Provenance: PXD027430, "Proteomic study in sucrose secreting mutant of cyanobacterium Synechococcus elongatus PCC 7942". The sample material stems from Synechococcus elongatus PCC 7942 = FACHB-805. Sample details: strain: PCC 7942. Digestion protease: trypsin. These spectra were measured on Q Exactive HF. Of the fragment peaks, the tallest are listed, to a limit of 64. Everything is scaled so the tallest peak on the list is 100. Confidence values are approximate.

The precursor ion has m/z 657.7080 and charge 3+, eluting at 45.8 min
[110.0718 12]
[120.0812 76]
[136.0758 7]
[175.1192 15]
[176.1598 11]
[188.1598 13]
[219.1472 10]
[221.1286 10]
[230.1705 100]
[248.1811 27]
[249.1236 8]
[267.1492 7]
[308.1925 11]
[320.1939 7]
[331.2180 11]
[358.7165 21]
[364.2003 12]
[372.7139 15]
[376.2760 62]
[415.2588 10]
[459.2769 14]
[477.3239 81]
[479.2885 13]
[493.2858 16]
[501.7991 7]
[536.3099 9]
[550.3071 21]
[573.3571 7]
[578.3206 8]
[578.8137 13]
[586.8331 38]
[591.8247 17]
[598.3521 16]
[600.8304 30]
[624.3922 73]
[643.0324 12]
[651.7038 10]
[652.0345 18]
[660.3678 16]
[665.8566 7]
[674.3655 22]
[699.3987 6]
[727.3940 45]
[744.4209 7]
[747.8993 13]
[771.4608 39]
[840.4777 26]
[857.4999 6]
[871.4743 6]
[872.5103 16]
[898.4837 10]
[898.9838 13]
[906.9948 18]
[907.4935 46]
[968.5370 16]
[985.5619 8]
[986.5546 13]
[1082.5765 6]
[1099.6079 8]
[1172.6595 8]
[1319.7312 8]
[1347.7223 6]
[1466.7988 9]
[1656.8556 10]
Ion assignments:
y1	376.28
y2	477.32
y3	624.39
y4	771.46
y5	872.51
y6	986.55
b1	331.22
b2	459.28
b3^2+	308.19
b4	744.42
b4^2+	372.71
b5	857.50
b6	985.56
b6^2+	493.29
b7	1099.61
b7^2+	550.31
b8^2+	600.83
b9	1347.72
b9^2+	674.37
b10^2+	747.90
b3-NH3	598.35
b4-NH3	727.39
b4-NH3^2+	364.20
b5-NH3	840.48
b6-NH3	968.54
b7-NH3	1082.58
b8-H2O^2+	591.82
b9-NH3^2+	665.86
a9	1319.73
precursor-H2O^3+	651.70
precursor-NH3^3+	652.03
internal TF-CO	221.13
internal TF	249.12
F immonium	120.08
cleaved tag	230.17
Shortlist:
#1 [+229.1629]-TQRELQNTFFTK[+229.1629] (0.99)
Formula: C83[13C]8H145N21[15N]2O25; Intensity explained: 69%; Species: Synechococcus sp.; Measured neutral mass: 1970.102 Da; Order not fixed by the main ion series: none